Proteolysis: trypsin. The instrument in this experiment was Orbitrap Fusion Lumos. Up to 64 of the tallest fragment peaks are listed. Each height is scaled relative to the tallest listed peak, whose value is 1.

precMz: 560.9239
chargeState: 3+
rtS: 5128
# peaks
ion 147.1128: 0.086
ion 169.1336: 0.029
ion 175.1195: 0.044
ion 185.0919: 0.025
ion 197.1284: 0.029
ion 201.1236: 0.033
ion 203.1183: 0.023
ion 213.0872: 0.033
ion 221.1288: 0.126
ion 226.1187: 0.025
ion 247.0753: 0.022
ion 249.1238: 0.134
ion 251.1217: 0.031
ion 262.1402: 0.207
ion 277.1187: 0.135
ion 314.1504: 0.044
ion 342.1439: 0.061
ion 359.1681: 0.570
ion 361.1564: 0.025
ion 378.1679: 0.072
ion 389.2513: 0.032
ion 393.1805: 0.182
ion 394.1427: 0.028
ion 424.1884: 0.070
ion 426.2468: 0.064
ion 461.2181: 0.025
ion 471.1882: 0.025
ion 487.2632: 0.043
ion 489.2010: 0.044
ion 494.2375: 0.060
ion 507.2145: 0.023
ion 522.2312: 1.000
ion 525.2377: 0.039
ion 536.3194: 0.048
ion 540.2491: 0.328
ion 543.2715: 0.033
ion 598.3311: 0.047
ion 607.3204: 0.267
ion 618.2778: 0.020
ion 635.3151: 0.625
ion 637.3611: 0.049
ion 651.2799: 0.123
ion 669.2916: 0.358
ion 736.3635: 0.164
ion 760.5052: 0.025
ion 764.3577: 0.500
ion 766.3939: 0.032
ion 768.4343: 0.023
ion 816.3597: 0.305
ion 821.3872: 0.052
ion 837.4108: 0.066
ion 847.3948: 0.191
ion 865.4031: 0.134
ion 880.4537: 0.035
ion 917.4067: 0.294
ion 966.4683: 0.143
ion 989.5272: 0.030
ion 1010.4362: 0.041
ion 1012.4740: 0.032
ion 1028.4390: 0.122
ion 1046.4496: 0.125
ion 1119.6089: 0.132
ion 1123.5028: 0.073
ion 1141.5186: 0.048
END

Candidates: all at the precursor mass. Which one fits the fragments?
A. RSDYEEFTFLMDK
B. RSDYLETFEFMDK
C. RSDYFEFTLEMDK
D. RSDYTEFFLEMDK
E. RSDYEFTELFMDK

Option B. Looking at matched b and y ions, we get 7 for A, 15 for B, 10 for C, 7 for D and 9 for E.

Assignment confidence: 99%
Fragment ions:
147.1128  y(1)
221.1288  TF-CO internal
247.0753  MD internal
249.1238  TF internal
262.1402  y(2)
277.1187  FE internal
342.1439  b(3)-NH3
359.1681  b(3)
378.1679  ETF internal
393.1805  y(3)
394.1427  FMD internal
424.1884  FEF internal
494.2375  a(4)
522.2312  b(4)
525.2377  TFEF internal
540.2491  y(4)
607.3204  a(5)
635.3151  b(5)
651.2799  y(5)-H2O
669.2916  y(5)
736.3635  a(6)
764.3577  b(6)
816.3597  y(6)
837.4108  a(7)
847.3948  b(7)-H2O
865.4031  b(7)
917.4067  y(7)
1012.4740  b(8)
1028.4390  y(8)-H2O
1046.4496  y(8)
1123.5028  b(9)-H2O
1141.5186  b(9)